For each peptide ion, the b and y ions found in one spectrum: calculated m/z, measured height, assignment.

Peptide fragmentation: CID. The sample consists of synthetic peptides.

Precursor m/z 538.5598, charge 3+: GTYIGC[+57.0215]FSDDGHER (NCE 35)
249.625 2 y4 2+
304.162 10 y2
322.140 6 b3
408.168 2 y7 2+
435.224 14 b4
481.702 2 y8 2+
492.245 2 b5
561.717 8 y9 2+
590.228 100 y10 2+
646.770 48 y11 2+
728.296 51 y6

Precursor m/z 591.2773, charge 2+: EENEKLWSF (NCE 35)
166.086 3 y1
253.118 100 y2
259.092 8 b2
439.198 38 y3
462.235 13 y7 2+
465.222 1 b7 2+
502.178 5 b4
508.738 18 b8 2+
552.282 15 y4
630.273 4 b5
680.377 42 y5
743.357 14 b6
809.419 8 y6
923.462 22 y7
929.436 46 b7
1016.468 19 b8

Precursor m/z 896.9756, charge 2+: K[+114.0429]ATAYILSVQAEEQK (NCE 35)
275.171 2 y2
314.182 18 b2
404.214 5 y3
415.230 10 b3
416.214 3 y7 2+
438.253 2 b7 2+
459.730 6 y8 2+
486.267 19 b4
516.272 6 y9 2+
533.257 16 y4
572.814 3 y10 2+
595.332 1 b10 2+
604.294 33 y5
649.330 40 b5
654.346 5 y11 2+
689.864 3 y12 2+
695.372 4 b12 2+
732.352 59 y6
740.388 10 y13 2+
759.894 11 b13 2+
762.414 61 b6
775.907 14 y14 2+
823.923 8 b14 2+
831.421 43 y7
875.499 90 b7
918.453 100 y8
962.531 35 b8
1031.537 82 y9
1061.599 38 b9
1144.621 62 y10
1189.658 18 b10
1260.695 16 b11
1307.684 64 y11
1378.721 25 y12
1389.737 13 b12
1479.769 32 y13
1518.780 8 b13
1550.806 4 y14
1646.838 4 b14

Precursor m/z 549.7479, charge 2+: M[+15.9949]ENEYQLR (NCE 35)
175.119 13 y1
277.085 23 b2
288.203 42 y2
391.128 14 b3
411.709 5 y6 2+
416.262 36 y3
476.230 1 y7 2+
520.171 28 b4
579.325 55 y4
683.234 12 b5
708.367 37 y5
811.293 15 b6
822.410 100 y6
924.377 12 b7
951.453 9 y7

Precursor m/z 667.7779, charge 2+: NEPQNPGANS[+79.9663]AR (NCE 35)
244.093 1 b2
246.156 2 y2
341.146 3 b3
413.154 1 y3
433.679 1 y8 2+
497.709 16 y9 2+
527.197 3 y4
546.235 100 y10 2+
583.247 14 b5
598.234 3 y5
610.756 5 y11 2+
655.256 3 y6
680.300 1 b6
737.321 1 b7
752.309 24 y7
866.352 6 y8
994.410 1 y9
1089.400 2 b10
1091.463 6 y10
1160.437 3 b11

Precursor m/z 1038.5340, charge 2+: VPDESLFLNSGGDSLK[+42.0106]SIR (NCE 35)
312.155 1 b3
375.235 16 y3
441.198 4 b4
528.230 4 b5
545.341 18 y4
641.314 9 b6
658.425 8 y5
745.457 46 y6
788.383 15 b7
851.420 2 b16 2+
860.484 10 y7
882.960 10 y16 2+
901.467 23 b8
917.505 24 y8
940.473 1 y17 2+
974.527 55 y9
989.000 30 y18 2+
1015.509 22 b9
1061.559 61 y10
1102.542 5 b10
1159.563 11 b11
1175.601 100 y11
1216.584 3 b12
1288.686 71 y12
1331.611 21 b13
1418.643 8 b14
1435.754 57 y13
1531.728 5 b15
1548.838 12 y14
1635.870 7 y15
1701.833 9 b16
1764.913 2 y16
1879.940 2 y17
1901.949 4 b18

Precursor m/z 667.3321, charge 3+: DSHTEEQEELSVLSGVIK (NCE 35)
260.197 10 y2
359.265 7 y3
414.162 1 b7 2+
416.287 63 y4
441.173 4 b4
458.297 5 y9 2+
478.683 6 b8 2+
503.319 70 y5
522.819 2 y10 2+
543.205 28 b9 2+
570.215 2 b5
587.340 3 y11 2+
599.747 63 b10 2+
616.403 100 y6
643.263 32 b11 2+
651.369 5 y12 2+
692.797 32 b12 2+
699.258 6 b6
715.471 27 y7
749.339 83 b13 2+
780.412 1 y14 2+
792.855 90 b14 2+
802.503 49 y8
821.366 9 b15 2+
827.317 7 b7
830.936 2 y15 2+
870.900 27 b16 2+
899.465 2 y16 2+
915.587 11 y9
927.442 57 b17 2+
942.981 5 y17 2+
956.359 4 b8
1044.630 2 y10
1085.402 13 b9
1198.486 2 b10
1285.518 1 b11

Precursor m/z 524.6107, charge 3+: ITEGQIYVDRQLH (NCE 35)
215.139 12 b2
277.164 2 y4 2+
384.212 1 y6 2+
465.743 4 y7 2+
553.320 1 y4
586.315 2 y9 2+
614.825 21 y10 2+
668.347 1 y5
679.347 100 y11 2+
708.878 1 b12 2+
729.870 85 y12 2+

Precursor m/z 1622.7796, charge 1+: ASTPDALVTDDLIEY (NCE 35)
656.325 3 b7
755.393 11 b8
767.346 8 y6
856.441 5 b9
868.393 12 y7
967.462 14 y8
971.468 18 b10
1080.546 7 y9
1086.495 22 b11
1151.583 8 y10
1199.579 43 b12
1266.610 6 y11
1312.663 86 b13
1363.663 62 y12
1441.706 100 b14
1464.710 19 y13
1551.742 1 y14

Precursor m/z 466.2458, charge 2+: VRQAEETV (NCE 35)
219.134 22 y2
256.177 7 b2
348.177 9 y3
357.182 4 b6 2+
384.235 6 b3
407.706 100 b7 2+
416.712 9 y7 2+
455.272 9 b4
477.219 3 y4
584.315 26 b5
676.315 7 y6
713.358 39 b6
814.405 40 b7
832.416 1 y7

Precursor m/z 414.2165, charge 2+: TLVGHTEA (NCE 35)
215.139 41 b2
254.648 1 b5 2+
307.151 3 y6 2+
314.207 6 b3
363.693 2 y7 2+
369.693 12 b7 2+
514.226 18 y5
613.294 100 y6
738.378 3 b7

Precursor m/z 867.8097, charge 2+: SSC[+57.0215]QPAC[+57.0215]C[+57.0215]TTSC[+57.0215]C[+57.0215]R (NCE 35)
335.102 5 b3
463.161 11 b4
495.180 11 y3
582.212 21 y4
631.250 5 b6
636.733 18 y10 2+
683.260 14 y5
784.308 10 y6
791.281 5 b7
824.294 2 y13 2+
944.338 18 y7
951.312 6 b8
1052.359 8 b9
1104.369 21 y8
1153.407 9 b10
1175.406 8 y9
1240.439 4 b11
1272.459 100 y10
1400.470 6 b12
1560.500 2 b13

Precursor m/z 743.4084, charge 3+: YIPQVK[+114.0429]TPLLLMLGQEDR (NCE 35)
277.155 11 b2
290.146 6 y2
359.180 2 y6 2+
419.188 8 y3
424.700 6 y7 2+
472.764 2 b7 2+
481.242 6 y8 2+
502.266 2 b4
547.247 17 y4
577.832 2 b9 2+
601.334 11 b5
604.269 100 y5
634.374 8 b10 2+
642.853 6 y11 2+
690.916 13 b11 2+
693.376 6 y12 2+
717.353 34 y6
756.436 13 b12 2+
812.978 15 b13 2+
814.445 19 y13 2+
841.489 9 b14 2+
843.472 6 b6
848.393 23 y7
863.980 8 y14 2+
905.518 4 b15 2+
928.009 6 y15 2+
944.520 4 b7
961.477 9 y8
970.040 4 b16 2+
976.535 92 y16 2+
1027.553 4 b17 2+
1041.573 2 b8
1074.561 2 y9